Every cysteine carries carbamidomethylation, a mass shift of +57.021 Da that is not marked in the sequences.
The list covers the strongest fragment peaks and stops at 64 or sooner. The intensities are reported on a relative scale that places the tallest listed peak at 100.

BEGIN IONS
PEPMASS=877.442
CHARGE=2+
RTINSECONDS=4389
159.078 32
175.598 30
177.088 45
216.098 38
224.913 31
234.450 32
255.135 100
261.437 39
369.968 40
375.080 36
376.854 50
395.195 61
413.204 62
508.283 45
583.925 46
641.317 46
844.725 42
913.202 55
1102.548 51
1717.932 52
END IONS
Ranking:
  [Delta:H(2)C(2)]-IDASIDKWFFISGASA [0.40]
Neutral mass: 1752.869 Da
Ions assigned:
159.078  y2-H2O
177.088  y2
216.098  int. SGA
255.135  b2
395.195  b4-H2O
413.204  b4
508.283  b5-H2O
641.317  b6

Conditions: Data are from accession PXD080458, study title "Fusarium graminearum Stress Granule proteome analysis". This sample is of Fusarium graminearum origin. Sample details: extract: stress granule-enriched fraction. Digestion enzyme: trypsin. MS instrument: Q Exactive.